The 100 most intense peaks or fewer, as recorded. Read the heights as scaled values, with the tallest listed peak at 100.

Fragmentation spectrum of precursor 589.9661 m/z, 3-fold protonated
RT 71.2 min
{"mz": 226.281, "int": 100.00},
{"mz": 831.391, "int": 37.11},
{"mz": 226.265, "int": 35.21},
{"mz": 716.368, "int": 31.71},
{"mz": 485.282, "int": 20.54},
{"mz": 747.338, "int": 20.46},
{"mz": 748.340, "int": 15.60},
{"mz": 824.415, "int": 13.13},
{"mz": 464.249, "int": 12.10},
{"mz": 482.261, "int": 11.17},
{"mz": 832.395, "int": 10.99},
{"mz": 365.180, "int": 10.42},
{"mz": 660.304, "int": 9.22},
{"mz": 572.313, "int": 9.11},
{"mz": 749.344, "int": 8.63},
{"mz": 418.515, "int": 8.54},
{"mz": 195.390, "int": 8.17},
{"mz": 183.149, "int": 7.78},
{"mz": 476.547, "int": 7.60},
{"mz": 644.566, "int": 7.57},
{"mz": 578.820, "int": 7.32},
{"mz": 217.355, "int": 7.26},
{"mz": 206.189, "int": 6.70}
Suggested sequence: EPVGVIDNIDGSSPNVR (probable)
Modified residues: none; Elemental formula: C74H122N22O28; Cleavages seen: 6 of 16; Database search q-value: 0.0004; Neutral mass: 1766.876 Da; Residues whose order the peaks leave open: E1-V5, I6-N8, G11-S12, P14-R17
Annotated peaks: 485.282 is y4; 572.313 is y5; 716.368 is y7; 831.391 is y8; 482.261 is b5; 824.415 is b8; 365.180 is b4-18; 464.249 is b5-18; 832.395 is y8+i

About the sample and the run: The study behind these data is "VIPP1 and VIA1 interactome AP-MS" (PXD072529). Organisms in this study: Synechocystis sp. PCC 6803 and Chlamydomonas reinhardtii. The study identifies interaction partners of the chloroplast protein VIA1 and the thylakoid remodelling factor VIPP1, using FLAG and anti-VIPP1 co-immunoprecipitation with mass spectrometry in Chlamydomonas reinhardtii under standard and high light, in wild type and via1 backgrounds, with bead-only or untagged controls. A FLAG IP of a tagged VIA1 ortholog in Synechocystis sp. PCC 6803 tests conservation. Conditions of this sample: extract: co-immunoprecipitation eluate, in-gel trypsin digest. Proteins were cut into peptides with trypsin. Tandem mass spectra were obtained by HCD.